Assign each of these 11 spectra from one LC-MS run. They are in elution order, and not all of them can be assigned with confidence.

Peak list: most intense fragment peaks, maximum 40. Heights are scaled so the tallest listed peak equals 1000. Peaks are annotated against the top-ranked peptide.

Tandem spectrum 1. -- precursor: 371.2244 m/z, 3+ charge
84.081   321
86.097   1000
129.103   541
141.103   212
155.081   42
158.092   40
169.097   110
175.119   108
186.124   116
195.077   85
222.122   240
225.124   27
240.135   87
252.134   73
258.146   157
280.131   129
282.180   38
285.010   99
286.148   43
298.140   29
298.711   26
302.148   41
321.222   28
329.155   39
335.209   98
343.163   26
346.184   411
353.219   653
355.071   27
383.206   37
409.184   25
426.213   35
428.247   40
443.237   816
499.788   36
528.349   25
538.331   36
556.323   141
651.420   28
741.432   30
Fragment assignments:
- y(1), 175.12
- y(4), 346.18
- y(5), 443.24
- y(5)^2, 222.12
- y(6), 556.32
- b(3), 428.25
- y(1)-NH3, 158.09
- y(4)-NH3, 329.16
- y(5)-NH3, 426.21
- b(2)-NH3, 282.18
- b(2)-H2O^2, 141.10
- b(4)-H2O, 538.33
- b(5)-H2O, 651.42
- int(PG), 155.08
- int(KE-H2O), 240.14
- int(KE), 258.15
- immonium K-NH3, 84.08
- immonium L/I, 86.10
Likeliest peptide: (+57.02)-IKEKLPGGGR
Est. probability: 0.35
Not ruled out: IK(+57.02)EKLPGGGR (confidence 0.25); IKE(+57.02)KLPGGGR (confidence 0.10); IKEK(+57.02)LPGGGR (confidence 0.05); none of these (confidence 0.25)
Observed mass: 1110.651 Da

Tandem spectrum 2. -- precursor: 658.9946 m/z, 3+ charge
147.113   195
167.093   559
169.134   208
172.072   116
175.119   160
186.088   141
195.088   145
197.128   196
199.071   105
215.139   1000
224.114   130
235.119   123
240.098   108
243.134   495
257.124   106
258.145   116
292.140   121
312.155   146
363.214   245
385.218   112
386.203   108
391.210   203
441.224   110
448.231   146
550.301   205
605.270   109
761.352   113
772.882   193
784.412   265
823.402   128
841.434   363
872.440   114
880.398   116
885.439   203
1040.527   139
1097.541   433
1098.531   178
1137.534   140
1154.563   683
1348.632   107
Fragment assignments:
- y(1), 147.11
- y(4), 550.30
- y(6), 841.43
- y(9), 1154.56
- y(11), 1348.63
- y(13)^2, 772.88
- y(14)^2, 823.40
- b(2), 243.13
- y(2)-NH3, 258.15
- y(3)-H2O, 385.22
- y(3)-NH3, 386.20
- y(9)-NH3, 1137.53
- b(3)-H2O, 312.16
- a(2), 215.14
- int(GH-CO), 167.09
- int(PV-CO), 169.13
- int(GH), 195.09
- int(PV), 197.13
- int(HP), 235.12
- int(QQ), 257.12
- int(PH(+57.02)), 292.14
- int(PVGH), 391.21
- int(PSEPH(+57.02)), 605.27
Likeliest peptide: LESTPVGHPSEPH(+57.02)FQQK
Est. probability: 0.60
Not ruled out: LESTPVGH(+57.02)PSEPHFQQK (confidence 0.05); none of these (confidence 0.35)
Observed mass: 1973.962 Da

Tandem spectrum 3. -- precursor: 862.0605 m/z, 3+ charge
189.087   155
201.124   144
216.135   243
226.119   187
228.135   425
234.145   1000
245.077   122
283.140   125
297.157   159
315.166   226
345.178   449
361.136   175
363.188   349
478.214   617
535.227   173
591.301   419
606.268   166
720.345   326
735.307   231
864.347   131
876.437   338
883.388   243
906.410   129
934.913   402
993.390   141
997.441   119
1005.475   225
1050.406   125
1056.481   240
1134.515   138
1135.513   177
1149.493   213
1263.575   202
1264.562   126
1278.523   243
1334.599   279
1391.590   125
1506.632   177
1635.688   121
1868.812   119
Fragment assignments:
- y(2), 234.15
- y(3), 363.19
- y(4), 478.21
- y(5), 591.30
- y(6), 720.35
- y(8), 876.44
- y(9), 1005.48
- y(10), 1134.52
- y(11), 1263.58
- y(12), 1334.60
- y(17), 1868.81
- y(17)^2, 934.91
- y(21)^2, 1135.51
- b(3), 228.14
- b(4), 315.17
- b(12), 1056.48
- b(18)^2, 883.39
- b(20)^2, 997.44
- y(2)-H2O, 216.14
- y(3)-H2O, 345.18
- b(4)-H2O, 297.16
- int(ST), 189.09
- int(LS), 201.12
- int(DE), 245.08
- int(STGD), 361.14
- int(PGGEH(+57.02)), 535.23
- int(PGGEH(+57.02)A), 606.27
Likeliest peptide: GGLSTGDKPGGEH(+57.02)AEEEGVEIDESK
Est. probability: 0.55
Not ruled out: GGLSTGDKPGGE(+57.02)HAEEEGVEIDESK (confidence 0.15); none of these (confidence 0.30)
Observed mass: 2583.160 Da

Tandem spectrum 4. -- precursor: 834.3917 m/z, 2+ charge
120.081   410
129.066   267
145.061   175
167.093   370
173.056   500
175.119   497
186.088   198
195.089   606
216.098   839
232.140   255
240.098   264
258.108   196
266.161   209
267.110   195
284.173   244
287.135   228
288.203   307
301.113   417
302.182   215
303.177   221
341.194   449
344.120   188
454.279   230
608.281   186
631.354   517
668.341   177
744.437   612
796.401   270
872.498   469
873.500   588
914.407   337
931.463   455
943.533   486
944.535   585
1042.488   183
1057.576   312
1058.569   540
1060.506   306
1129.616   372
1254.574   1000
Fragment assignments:
- y(2), 284.17
- y(3), 341.19
- y(4), 454.28
- y(8), 931.46
- y(9), 1060.51
- y(11), 1254.57
- b(1), 173.06
- b(2), 301.11
- b(5), 608.28
- y(2)-H2O, 266.16
- y(9)-H2O, 1042.49
- a(1), 145.06
Likeliest peptide: (+43.01)-EQLGHEGYQEIGHK
Est. probability: 0.90
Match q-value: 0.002 | Observed mass: 1666.769 Da

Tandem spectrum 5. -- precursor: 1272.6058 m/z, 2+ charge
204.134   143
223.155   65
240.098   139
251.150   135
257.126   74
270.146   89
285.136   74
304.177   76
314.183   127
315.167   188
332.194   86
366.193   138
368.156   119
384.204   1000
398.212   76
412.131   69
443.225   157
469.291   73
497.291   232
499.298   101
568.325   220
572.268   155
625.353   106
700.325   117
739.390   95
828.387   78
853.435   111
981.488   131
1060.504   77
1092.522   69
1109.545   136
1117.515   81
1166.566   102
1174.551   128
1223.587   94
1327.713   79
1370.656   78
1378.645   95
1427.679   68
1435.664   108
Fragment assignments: none
Likeliest peptide: no confident match
Observed mass: 2543.197 Da

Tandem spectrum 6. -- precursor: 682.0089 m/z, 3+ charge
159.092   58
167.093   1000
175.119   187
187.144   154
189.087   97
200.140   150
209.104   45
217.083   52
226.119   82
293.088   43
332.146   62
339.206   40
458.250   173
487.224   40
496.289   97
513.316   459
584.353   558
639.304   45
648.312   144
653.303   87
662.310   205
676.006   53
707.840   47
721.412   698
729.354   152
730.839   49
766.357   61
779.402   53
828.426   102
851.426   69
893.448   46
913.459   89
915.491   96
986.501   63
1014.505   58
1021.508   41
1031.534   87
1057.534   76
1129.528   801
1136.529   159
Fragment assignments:
- y(1), 175.12
- y(4), 513.32
- y(5), 584.35
- y(6), 721.41
- y(7), 915.49
- y(7)^2, 458.25
- y(12)^2, 779.40
- b(2), 217.08
- b(5), 487.22
- b(7), 729.35
- b(8), 828.43
- b(9), 1014.51
- b(10), 1129.53
- b(11)^2, 662.31
- b(12)^2, 730.84
- b(13)^2, 766.36
- y(4)-NH3, 496.29
- b(11)-H2O^2, 653.30
- a(2), 189.09
- a(9), 986.50
- precursor-H2O^3, 676.01
- int(HA), 209.10
- int(PQ), 226.12
- int(H(+57.02)H), 332.15
- int(PQL), 339.21
- immonium W, 159.09
Likeliest peptide: SEGGRIEVWDH(+57.02)HAPQLR
Est. probability: 0.90
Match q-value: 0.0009 | Observed mass: 2043.005 Da

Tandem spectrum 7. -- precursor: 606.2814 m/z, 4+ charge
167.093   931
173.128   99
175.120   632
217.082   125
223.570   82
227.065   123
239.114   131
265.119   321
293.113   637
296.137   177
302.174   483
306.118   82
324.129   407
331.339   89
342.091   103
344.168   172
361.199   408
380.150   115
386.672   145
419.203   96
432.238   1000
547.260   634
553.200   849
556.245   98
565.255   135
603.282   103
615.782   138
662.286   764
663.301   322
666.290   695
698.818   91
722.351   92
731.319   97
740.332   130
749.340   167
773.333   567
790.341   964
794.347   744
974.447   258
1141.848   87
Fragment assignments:
- y(1), 175.12
- y(2), 361.20
- y(3), 432.24
- y(4), 547.26
- y(5), 662.29
- y(6), 790.34
- b(2), 324.13
- b(4), 553.20
- b(5), 666.29
- b(6), 794.35
- b(9)^2, 565.26
- b(10)^2, 615.78
- y(2)-NH3, 344.17
- y(6)-NH3, 773.33
- y(6)-H2O^2, 386.67
- b(2)-H2O, 306.12
- b(8)-H2O, 974.45
- b(9)-H2O^2, 556.25
- a(1), 167.09
- a(2), 296.14
- int(TH), 239.11
Likeliest peptide: H(+57.02)EDNIQPTHTTTTVQDDAWR
Est. probability: 0.35
Not ruled out: (+57.02)-HEDNIQPTHTTTTVQDDAWR (confidence 0.30); HE(+57.02)DNIQPTHTTTTVQDDAWR (confidence 0.10); none of these (confidence 0.25)
Observed mass: 2421.096 Da

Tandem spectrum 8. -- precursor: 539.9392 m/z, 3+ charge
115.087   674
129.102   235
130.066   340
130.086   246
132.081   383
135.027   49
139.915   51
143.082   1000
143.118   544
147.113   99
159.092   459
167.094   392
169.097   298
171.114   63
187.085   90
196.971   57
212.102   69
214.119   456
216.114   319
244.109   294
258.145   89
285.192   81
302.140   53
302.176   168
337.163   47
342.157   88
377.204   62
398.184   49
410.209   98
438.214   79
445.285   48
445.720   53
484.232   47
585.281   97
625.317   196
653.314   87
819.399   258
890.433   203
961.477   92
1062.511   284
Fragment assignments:
- y(1), 147.11
- y(3), 377.20
- y(5), 625.32
- y(6), 819.40
- y(6)^2, 410.21
- y(7), 890.43
- y(7)^2, 445.72
- y(8), 961.48
- y(9), 1062.51
- y(11)^2, 653.31
- b(2), 143.08
- b(3), 214.12
- y(1)-H2O, 129.10
- y(1)-NH3, 130.09
- y(2)-H2O, 258.15
- y(2)-NH3^2, 130.07
- a(2), 115.09
- int(AV-CO), 143.12
- int(AV), 171.11
- int(GW-CO), 216.11
- int(GW), 244.11
- int(AAH(+57.02)), 337.16
- int(H(+57.02)F), 342.16
- int(AAH(+57.02)F), 484.23
- immonium W, 159.09
Likeliest peptide: AAAVGWTAAH(+57.02)FTTEK
Est. probability: 0.75
Not ruled out: none of these (confidence 0.25)
Observed mass: 1616.796 Da

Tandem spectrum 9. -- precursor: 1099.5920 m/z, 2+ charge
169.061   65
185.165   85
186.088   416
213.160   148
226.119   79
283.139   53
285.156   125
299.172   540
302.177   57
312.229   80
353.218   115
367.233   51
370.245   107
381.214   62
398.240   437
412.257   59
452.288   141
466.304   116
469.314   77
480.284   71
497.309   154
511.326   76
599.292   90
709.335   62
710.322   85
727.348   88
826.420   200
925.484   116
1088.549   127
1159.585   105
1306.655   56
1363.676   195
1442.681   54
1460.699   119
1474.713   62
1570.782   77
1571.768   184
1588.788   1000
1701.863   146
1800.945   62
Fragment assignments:
- y(5), 599.29
- y(6), 727.35
- y(7), 826.42
- y(8), 925.48
- y(9), 1088.55
- y(10), 1159.59
- y(11), 1306.66
- y(12), 1363.68
- y(14), 1588.79
- y(15), 1701.86
- y(16), 1800.95
- b(2), 186.09
- b(3), 299.17
- b(4), 398.24
- b(5), 497.31
- y(6)-H2O, 709.34
- y(6)-NH3, 710.32
- y(13)-NH3, 1474.71
- y(14)-H2O, 1570.78
- y(14)-NH3, 1571.77
- b(2)-NH3, 169.06
- b(4)-NH3, 381.21
- b(5)-NH3, 480.28
- a(4), 370.25
- a(5), 469.31
- int(LV-CO), 185.17
- int(LV), 213.16
- int(PQ), 226.12
- int(PQG), 283.14
- int(LVV), 312.23
Likeliest peptide: GQLVVIPQGFAYVVQSH(+57.02)GNK
Est. probability: 0.70
Not ruled out: none of these (confidence 0.30)
Observed mass: 2197.169 Da

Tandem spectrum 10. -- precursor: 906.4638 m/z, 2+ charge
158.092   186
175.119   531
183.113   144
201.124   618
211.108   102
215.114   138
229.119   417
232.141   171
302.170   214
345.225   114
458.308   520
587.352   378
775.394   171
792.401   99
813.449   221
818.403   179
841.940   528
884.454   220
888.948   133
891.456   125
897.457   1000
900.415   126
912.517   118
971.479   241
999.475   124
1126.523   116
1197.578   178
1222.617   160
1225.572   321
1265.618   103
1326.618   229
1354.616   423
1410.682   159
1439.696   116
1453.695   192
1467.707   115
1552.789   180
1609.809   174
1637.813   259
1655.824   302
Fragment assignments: none
Likeliest peptide: not identified
Observed mass: 1810.913 Da

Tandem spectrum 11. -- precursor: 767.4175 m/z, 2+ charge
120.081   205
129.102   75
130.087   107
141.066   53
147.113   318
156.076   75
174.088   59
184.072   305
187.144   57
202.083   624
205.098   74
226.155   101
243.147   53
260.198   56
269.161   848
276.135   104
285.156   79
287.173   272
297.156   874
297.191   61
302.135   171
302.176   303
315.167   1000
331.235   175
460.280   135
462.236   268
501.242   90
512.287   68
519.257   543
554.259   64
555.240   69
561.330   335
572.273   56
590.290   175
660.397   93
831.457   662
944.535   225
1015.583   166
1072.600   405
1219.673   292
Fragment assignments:
- y(1), 147.11
- y(2), 260.20
- y(3), 331.24
- y(4), 460.28
- y(5), 561.33
- y(6), 660.40
- y(8), 831.46
- y(9), 944.54
- y(10), 1015.58
- y(11), 1072.60
- y(12), 1219.67
- b(2), 202.08
- b(3), 315.17
- b(4), 462.24
- b(5), 519.26
- b(6), 590.29
- y(1)-H2O, 129.10
- y(1)-NH3, 130.09
- b(2)-H2O, 184.07
- b(3)-H2O, 297.16
- b(5)-H2O, 501.24
- a(2), 174.09
- a(3), 287.17
- int(FG), 205.10
- int(FGA), 276.14
- int(LGN), 285.16
- int(TEA), 302.14
- immonium F, 120.08
Likeliest peptide: (+43.01)-GTIFGALGNVTEAIK
Est. probability: 0.90
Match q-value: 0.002 | Observed mass: 1532.820 Da

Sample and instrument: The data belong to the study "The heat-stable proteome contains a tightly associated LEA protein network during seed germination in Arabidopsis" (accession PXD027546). Biological source: Arabidopsis thaliana. Experimental condition: strain: Col-0; genotype: wild type; extract: heat-stable protein fraction. The peptides result from digestion with trypsin. Acquisition details: instrument Q Exactive HF, fragmentation HCD.